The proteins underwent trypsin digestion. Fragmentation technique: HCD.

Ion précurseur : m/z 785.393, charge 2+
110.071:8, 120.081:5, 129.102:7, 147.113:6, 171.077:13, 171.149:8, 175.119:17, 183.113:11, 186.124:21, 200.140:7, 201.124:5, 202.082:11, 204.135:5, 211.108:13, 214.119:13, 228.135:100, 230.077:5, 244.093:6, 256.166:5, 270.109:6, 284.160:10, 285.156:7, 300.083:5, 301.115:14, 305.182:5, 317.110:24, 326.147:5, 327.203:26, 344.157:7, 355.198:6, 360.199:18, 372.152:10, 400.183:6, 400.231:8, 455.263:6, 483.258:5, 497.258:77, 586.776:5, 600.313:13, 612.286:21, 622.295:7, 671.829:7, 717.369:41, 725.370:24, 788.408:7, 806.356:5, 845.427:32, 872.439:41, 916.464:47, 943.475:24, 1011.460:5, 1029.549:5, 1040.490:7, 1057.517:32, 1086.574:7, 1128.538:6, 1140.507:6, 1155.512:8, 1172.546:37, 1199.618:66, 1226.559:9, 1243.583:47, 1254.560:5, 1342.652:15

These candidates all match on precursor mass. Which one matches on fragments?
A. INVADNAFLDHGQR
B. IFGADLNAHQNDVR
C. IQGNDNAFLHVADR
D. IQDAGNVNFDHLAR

A, INVADNAFLDHGQR.

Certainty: probable, 85%
Lower-ranked matches: LNVADNAFLDHGQR (unlikely, 15%)
Fragment assignments under the best match: Imm-H = 110.071, Imm-F = 120.081, y1 = 175.119, internal NV-28 = 186.124, a2 = 200.140, internal DN-28 = 202.082, b2-17 = 211.108, internal NV = 214.119, b2 = 228.135, internal DN = 230.077, internal NVA = 285.156, internal ADN = 301.115, b3 = 327.203, y3 = 360.199, internal ADNA = 372.152, internal NVAD = 400.183, y4 = 497.258, y10^2 = 586.776, y5 = 612.286, y11^2 = 622.295, y12^2 = 671.829, y6 = 725.370, y7 = 872.439, y8 = 943.475, y9-17 = 1040.490, y9 = 1057.517, y10-17 = 1155.512, y10 = 1172.546, y11-17 = 1226.559, y11 = 1243.583, y12 = 1342.652